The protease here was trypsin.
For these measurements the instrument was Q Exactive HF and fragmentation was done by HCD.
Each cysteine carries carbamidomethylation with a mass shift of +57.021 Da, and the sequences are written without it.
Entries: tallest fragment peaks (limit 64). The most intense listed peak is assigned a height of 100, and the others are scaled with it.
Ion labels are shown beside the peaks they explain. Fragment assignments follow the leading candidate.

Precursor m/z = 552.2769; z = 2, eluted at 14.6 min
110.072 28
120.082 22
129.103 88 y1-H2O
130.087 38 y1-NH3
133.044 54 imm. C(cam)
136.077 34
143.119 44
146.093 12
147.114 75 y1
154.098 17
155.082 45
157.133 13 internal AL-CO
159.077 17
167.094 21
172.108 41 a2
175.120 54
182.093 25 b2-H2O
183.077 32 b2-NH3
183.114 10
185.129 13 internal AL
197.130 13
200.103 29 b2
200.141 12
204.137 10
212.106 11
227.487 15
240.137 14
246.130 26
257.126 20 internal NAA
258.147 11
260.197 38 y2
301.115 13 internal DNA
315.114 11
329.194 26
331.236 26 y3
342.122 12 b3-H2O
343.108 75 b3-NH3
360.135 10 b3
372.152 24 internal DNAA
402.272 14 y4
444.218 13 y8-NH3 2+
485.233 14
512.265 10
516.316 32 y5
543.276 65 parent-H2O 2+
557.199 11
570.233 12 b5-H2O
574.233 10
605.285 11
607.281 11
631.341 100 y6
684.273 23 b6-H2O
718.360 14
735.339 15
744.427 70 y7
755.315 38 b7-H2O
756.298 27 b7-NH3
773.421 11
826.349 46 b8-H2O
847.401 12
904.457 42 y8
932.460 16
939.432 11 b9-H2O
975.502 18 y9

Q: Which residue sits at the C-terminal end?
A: Lysine, written K.

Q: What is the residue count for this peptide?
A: 10 residues.

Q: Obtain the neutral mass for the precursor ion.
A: That works out to 1102.539 Da: (m/z − 1.00728) × 2.

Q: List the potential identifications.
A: QACLDNAALK
How sure: confident
Next best: none close